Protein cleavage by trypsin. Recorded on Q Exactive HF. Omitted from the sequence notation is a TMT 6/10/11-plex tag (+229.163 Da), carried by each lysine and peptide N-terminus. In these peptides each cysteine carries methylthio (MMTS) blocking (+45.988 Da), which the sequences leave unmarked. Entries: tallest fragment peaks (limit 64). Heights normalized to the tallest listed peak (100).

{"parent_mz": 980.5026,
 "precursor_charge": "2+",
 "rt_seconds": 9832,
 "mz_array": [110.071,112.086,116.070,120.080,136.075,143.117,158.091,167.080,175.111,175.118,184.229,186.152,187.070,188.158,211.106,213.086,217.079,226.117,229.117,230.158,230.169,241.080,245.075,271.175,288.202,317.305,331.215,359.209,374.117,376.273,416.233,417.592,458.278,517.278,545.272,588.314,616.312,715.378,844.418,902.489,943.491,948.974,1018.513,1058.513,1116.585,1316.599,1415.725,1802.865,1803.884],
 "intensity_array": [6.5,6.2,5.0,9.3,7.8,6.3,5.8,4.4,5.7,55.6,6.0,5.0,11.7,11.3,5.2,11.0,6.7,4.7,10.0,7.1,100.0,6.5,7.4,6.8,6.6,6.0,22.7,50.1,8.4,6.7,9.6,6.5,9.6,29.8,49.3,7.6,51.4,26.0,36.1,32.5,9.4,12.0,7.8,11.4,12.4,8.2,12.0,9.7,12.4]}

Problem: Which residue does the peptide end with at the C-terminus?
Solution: Arginine [R].

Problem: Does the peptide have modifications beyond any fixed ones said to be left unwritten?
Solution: No, none to report.

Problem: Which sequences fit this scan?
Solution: EGEAVEVDEETAAILR (0.99)

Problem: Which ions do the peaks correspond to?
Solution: 112.086 [immonium R-NH3], 158.091 [y1-NH3], 175.118 [y1], 187.070 [internal GE], 211.106 [internal VE-H2O], 217.079 [internal DE-CO], 229.117 [internal VE], 230.169 [tag ion], 245.075 [internal DE], 271.175 [y2-NH3], 288.202 [y2], 331.215 [a1], 359.209 [b1], 374.117 [internal DEE], 416.233 [b2], 517.278 [a3], 545.272 [b3], 588.314 [a4], 616.312 [b4], 715.378 [b5], 844.418 [b6], 902.489 [y8], 943.491 [b7], 1058.513 [b8], 1116.585 [y10], 1316.599 [b10], 1415.725 [y13]

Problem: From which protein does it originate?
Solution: Arsenite methyltransferase (As3mt, Q8VHT6, Rattus norvegicus), residues 296 to 311.

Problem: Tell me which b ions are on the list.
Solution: b1, b2, b3, b4, b5, b6, b7, b8 and b10.

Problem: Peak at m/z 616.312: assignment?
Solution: Ion: b4. m/z: 616.312. Corresponds to the first 4 residues (EGEA), charge 1+.

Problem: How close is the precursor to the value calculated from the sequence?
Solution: Theoretical m/z = 980.5073, thus error = -4.7 ppm.